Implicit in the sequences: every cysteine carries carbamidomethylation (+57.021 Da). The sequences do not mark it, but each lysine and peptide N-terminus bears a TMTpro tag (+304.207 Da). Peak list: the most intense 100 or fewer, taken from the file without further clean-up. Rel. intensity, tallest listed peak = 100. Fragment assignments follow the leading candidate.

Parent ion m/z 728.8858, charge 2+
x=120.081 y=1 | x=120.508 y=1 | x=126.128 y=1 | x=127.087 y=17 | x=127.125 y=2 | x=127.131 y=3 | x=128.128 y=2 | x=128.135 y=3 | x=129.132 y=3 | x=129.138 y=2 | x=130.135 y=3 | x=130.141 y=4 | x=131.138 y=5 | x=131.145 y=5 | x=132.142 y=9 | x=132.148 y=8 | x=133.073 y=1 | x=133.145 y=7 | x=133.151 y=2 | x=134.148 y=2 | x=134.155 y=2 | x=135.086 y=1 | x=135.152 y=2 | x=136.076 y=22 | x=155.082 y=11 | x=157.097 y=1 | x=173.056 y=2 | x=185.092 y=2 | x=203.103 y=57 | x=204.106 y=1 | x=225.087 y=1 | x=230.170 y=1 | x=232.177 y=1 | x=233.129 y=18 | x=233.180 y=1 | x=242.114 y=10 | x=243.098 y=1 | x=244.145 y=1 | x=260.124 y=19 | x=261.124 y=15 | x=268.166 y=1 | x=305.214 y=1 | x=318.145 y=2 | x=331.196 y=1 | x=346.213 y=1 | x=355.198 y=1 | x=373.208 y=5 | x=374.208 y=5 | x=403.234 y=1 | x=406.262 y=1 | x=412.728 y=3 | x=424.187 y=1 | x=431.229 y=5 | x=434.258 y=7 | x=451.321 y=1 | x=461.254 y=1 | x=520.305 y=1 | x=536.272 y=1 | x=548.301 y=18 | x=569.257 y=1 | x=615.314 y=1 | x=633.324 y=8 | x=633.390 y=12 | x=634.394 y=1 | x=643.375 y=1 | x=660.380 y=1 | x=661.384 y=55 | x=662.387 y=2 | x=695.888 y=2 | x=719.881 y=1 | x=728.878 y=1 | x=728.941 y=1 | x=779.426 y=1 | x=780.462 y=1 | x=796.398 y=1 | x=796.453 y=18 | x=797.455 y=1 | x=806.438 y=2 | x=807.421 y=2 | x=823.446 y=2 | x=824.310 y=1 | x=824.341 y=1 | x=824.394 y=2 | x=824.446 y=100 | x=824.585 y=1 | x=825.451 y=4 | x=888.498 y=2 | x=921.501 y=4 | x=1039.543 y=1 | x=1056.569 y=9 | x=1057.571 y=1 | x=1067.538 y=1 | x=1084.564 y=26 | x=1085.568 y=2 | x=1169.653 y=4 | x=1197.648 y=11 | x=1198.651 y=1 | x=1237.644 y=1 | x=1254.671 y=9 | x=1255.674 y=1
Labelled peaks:
203.103 y2 +PS
260.124 y3 +G
373.208 y4 +L
536.272 y5 +Y
633.324 y6 +P
434.258 b1 +E
548.301 b2 +N
661.384 b3 +L
824.446 b4 +Y
921.501 b5 +P
1084.564 b6 +Y
1197.648 b7 +L
1254.671 b8 +G
185.092 y2-H2O
242.114 y3-H2O
355.198 y4-H2O
615.314 y6-H2O
643.375 b3-H2O
806.438 b4-H2O
807.421 b4-NH3
1067.538 b6-NH3
1237.644 b8-NH3
406.262 a1
520.305 a2
633.390 a3
796.453 a4
1056.569 a6
1169.653 a7
719.881 parent-H2O(2+)
127.087 GP-CO internal
155.082 GP internal
233.129 YP-CO internal
261.124 YP internal
268.166 LGP internal
374.208 LYP internal
424.187 YPY internal
431.229 PYLG internal
136.076 Imm-Y
305.214 cleaved tag
126.128 tag reporter
127.125 tag reporter
127.131 tag reporter
128.128 tag reporter
128.135 tag reporter
129.132 tag reporter
129.138 tag reporter
130.135 tag reporter
130.141 tag reporter
131.138 tag reporter
131.145 tag reporter
132.142 tag reporter
132.148 tag reporter
133.145 tag reporter
133.151 tag reporter
134.148 tag reporter
134.155 tag reporter
135.152 tag reporter
204.106 y2 13C
634.394 a3 13C
662.387 b3 13C
797.455 a4 13C
825.451 b4 13C
1057.571 a6 13C
1085.568 b6 13C
1198.651 b7 13C
1255.674 b8 13C
Assignment: ENLYPYLGPS
Reliability: 99%
Modifications: only the fixed ones; Precursor mass error: +0.0 ppm; Intensity explained: 94%; Bond coverage: 8 of 9; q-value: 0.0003; Source protein: Vacuolar protein sorting-associated protein 45 (Vps45, P97390); Species: Mus musculus; Observed mass: 1455.757 Da; Peptide ends: one end was not made by the enzyme; Stretches of unproven order: P9-S10

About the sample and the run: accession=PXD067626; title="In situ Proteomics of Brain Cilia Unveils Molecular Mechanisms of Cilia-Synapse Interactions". organism=Mus musculus. Sample conditions: extract: streptavidin-enriched biotinylated proteins; fraction: fraction 5. Enzyme used for proteolysis: trypsin. The method of fragmentation was HCD.